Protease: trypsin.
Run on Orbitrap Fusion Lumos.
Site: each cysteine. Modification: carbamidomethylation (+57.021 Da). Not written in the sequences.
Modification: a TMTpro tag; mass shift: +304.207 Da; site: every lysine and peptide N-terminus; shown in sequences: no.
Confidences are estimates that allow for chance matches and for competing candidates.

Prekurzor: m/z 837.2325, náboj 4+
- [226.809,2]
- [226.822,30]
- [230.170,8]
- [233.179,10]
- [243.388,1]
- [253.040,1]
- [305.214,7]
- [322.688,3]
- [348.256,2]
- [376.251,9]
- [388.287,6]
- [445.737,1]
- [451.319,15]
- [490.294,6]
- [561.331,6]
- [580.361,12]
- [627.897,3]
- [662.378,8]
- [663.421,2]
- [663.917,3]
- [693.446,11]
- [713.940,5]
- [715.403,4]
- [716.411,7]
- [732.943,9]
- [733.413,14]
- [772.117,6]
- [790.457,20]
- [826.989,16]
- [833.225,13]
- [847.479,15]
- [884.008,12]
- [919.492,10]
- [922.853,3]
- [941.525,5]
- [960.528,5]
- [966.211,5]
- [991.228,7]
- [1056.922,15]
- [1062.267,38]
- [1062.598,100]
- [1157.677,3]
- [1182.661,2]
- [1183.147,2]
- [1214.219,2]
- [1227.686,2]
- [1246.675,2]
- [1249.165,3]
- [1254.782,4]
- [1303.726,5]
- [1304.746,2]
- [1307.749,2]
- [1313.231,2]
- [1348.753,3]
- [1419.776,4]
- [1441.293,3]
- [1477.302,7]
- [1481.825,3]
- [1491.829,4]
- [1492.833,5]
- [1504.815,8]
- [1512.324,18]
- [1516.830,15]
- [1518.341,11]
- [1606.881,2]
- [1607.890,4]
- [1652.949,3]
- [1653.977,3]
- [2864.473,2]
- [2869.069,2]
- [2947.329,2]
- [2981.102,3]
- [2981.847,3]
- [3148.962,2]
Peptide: ANATAWLKDNPETAKEIEK
Probability: 99%
Mods: only the fixed ones
Molecular formula: C125[13C]28H249N29[15N]8O44
Calculated mass: 3344.9086 Da
Precursor mass error: -2.3 ppm
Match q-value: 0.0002
Precursor neutral mass: 3344.901 Da
Identified fragments: whole tag at 305.214, a1 at 348.256, b1 at 376.251, y1 at 451.319, b2 at 490.294, b3 at 561.331, y2 at 580.361, y5++ at 627.897, b4 at 662.378, y6++ at 663.421, y6++ M+1 at 663.917, y3 at 693.446, y7++ at 713.940, b5-H2O at 715.403, b8++ at 732.943, b5 at 733.413, y12+++ at 772.117, b9++ at 790.457, y9++ at 826.989, b10++ at 847.479, y10++ at 884.008, b6 at 919.492, b17+++ at 922.853, y11++ at 941.525, b12++ at 960.528, y12++ at 1157.677, y13++ at 1214.219, y5 at 1254.782